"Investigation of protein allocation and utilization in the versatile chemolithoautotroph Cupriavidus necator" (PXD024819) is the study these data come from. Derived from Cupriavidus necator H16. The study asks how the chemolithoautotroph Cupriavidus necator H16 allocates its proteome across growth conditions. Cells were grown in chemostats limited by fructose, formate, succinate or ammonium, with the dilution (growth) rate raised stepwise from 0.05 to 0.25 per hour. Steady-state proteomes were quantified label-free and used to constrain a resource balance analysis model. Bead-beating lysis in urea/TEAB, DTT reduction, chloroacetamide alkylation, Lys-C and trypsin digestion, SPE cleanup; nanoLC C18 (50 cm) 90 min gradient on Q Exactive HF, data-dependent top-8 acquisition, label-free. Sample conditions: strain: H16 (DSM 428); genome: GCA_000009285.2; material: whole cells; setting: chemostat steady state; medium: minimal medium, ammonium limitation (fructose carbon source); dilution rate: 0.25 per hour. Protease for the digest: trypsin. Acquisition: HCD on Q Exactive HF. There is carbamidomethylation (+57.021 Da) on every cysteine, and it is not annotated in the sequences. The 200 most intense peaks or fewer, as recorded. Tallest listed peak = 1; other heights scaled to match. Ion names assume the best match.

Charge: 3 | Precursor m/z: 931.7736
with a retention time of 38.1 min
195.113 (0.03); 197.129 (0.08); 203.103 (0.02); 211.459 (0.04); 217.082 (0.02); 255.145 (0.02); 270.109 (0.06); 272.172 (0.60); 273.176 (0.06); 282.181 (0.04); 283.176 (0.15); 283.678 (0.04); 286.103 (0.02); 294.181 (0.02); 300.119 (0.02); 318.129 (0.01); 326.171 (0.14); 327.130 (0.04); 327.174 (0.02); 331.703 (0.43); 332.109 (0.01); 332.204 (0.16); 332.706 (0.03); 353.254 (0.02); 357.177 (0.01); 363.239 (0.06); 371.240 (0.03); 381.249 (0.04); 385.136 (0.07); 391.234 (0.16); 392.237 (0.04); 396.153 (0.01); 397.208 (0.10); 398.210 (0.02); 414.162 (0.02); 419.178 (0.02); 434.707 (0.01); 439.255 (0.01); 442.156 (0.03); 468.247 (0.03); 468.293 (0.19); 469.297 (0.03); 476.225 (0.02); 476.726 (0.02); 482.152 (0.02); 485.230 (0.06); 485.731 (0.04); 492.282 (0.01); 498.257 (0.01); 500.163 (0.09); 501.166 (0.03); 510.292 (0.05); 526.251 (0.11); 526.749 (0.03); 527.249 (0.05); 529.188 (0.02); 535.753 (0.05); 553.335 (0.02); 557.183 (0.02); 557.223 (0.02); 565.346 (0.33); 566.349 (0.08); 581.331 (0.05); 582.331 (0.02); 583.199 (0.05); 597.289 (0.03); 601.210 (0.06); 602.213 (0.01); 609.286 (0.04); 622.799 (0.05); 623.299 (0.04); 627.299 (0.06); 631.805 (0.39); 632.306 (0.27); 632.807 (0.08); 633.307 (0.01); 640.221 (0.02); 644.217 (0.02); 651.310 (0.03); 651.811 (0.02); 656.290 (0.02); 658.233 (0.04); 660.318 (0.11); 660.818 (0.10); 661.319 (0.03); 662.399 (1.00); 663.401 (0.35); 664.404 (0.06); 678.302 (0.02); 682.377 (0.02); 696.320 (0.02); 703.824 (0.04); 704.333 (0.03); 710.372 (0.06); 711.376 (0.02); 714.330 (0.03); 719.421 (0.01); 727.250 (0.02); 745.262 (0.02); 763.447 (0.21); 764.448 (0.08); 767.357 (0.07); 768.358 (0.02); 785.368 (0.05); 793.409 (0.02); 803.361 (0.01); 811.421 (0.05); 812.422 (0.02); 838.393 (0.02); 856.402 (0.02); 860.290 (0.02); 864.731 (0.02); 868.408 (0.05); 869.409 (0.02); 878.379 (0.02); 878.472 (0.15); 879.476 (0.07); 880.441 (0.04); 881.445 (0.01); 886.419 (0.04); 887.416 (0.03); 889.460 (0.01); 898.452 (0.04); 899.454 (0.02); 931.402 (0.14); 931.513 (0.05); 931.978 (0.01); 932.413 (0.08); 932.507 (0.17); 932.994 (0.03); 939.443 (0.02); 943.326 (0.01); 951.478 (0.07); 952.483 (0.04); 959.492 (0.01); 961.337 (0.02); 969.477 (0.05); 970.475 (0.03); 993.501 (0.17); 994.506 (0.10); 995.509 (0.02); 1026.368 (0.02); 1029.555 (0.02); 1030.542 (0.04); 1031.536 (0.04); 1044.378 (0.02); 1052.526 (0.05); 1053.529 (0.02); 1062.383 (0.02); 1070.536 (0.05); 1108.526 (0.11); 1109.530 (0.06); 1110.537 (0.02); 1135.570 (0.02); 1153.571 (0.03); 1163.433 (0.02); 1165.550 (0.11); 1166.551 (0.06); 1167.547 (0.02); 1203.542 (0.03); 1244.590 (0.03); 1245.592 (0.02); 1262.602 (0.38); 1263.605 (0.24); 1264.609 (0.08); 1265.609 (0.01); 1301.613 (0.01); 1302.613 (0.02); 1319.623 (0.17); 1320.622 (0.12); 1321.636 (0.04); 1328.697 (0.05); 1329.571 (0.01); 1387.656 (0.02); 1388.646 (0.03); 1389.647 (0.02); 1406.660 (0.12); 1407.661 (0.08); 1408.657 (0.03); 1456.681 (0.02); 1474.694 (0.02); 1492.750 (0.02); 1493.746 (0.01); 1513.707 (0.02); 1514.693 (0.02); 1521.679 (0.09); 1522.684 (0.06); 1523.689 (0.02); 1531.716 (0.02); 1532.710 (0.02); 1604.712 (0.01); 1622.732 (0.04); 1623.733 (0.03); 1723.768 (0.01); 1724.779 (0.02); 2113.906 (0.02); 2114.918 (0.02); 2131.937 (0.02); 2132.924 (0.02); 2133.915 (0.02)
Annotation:
y_2: 272.17
y_3: 371.24
y_4: 468.29
y_5: 565.35
y_5^2: 283.18
y_6: 662.40
y_6^2: 331.70
y_7: 763.45
y_8: 878.47
y_9: 993.50
y_10: 1108.53
y_11: 1165.55
y_12: 1262.60
y_12^2: 631.81
y_13: 1319.62
y_13^2: 660.32
y_14: 1406.66
y_14^2: 703.82
y_15: 1521.68
y_16: 1622.73
y_17: 1723.77
b_3: 282.18
b_4: 381.25
b_5: 510.29
b_6: 581.33
b_7: 710.37
b_8: 811.42
b_9: 898.45
b_11: 1070.54
b_14: 1387.66
b_15: 1474.69
b_16: 1531.72
y_2-NH3: 255.15
y_12-H2O: 1244.59
y_12-H2O^2: 622.80
y_13-H2O: 1301.61
y_13-H2O^2: 651.31
y_14-H2O: 1388.65
y_16-H2O: 1604.71
y_16-NH3^2: 803.36
b_4-H2O: 363.24
b_5-H2O: 492.28
b_8-H2O: 793.41
b_9-H2O: 880.44
b_10-H2O: 951.48
b_11-H2O: 1052.53
b_12-H2O: 1153.57
b_15-H2O: 1456.68
b_16-H2O: 1513.71
b_22-H2O: 2113.91
a_4: 353.25
a_6: 553.34
a_7: 682.38
internal PP: 195.11
internal PV: 197.13
internal TT: 203.10
internal TD: 217.08
internal PGD: 270.11
internal PPV: 294.18
internal ETS-H2O: 300.12
internal ETS: 318.13
internal PVE: 326.17
internal GPGD: 327.13
internal DDT: 332.11
internal PGDD: 385.14
internal PPPV: 391.23
internal APVE: 397.21
internal TTTD: 419.18
internal PGDDD: 500.16
internal PVEAE: 526.25
internal PGDDDT: 601.21
internal PVEAET: 627.30
y_2 iso1: 273.18
y_5^2 iso1: 283.68
internal PVE iso1: 327.17
y_6^2 iso1: 332.20
y_6^2 iso2: 332.71
internal PPPV iso1: 392.24
internal APVE iso1: 398.21
y_4 iso1: 469.30
internal PGDDD iso1: 501.17
internal PVEAE iso1: 527.25
y_5 iso1: 566.35
b_6 iso1: 582.33
internal PGDDDT iso1: 602.21
y_12-H2O^2 iso1: 623.30
y_12^2 iso1: 632.31
y_12^2 iso2: 632.81
y_12^2 iso3: 633.31
y_13-H2O^2 iso1: 651.81
y_13^2 iso1: 660.82
y_13^2 iso2: 661.32
y_6 iso1: 663.40
y_6 iso2: 664.40
b_7 iso1: 711.38
y_7 iso1: 764.45
b_8 iso1: 812.42
y_8 iso1: 879.48
b_9-H2O iso1: 881.45
b_9 iso1: 899.45
b_10-H2O iso1: 952.48
y_9 iso1: 994.51
y_9 iso2: 995.51
b_11-H2O iso1: 1053.53
y_10 iso1: 1109.53
y_10 iso2: 1110.54
y_11 iso1: 1166.55
y_11 iso2: 1167.55
y_12-H2O iso1: 1245.59
y_12 iso1: 1263.61
y_12 iso2: 1264.61
y_12 iso3: 1265.61
y_13 iso1: 1320.62
y_13 iso2: 1321.64
y_14-H2O iso1: 1389.65
y_14 iso1: 1407.66
y_14 iso2: 1408.66
y_15 iso1: 1522.68
y_15 iso2: 1523.69
b_16 iso1: 1532.71
y_16 iso1: 1623.73
y_17 iso1: 1724.78
b_22-H2O iso1: 2114.92
Peptide call: LAPVEAETSATTTDSGPGDDDTPPPVPR - confident, 99%
Molecular formula: C117H185N31O48
Mass error: +0.1 ppm
Source protein: ClpXP protease specificity-enhancing factor (sspB, Q0K6A9)
Taxon: Cupriavidus necator
Precursor neutral mass: 2792.299 Da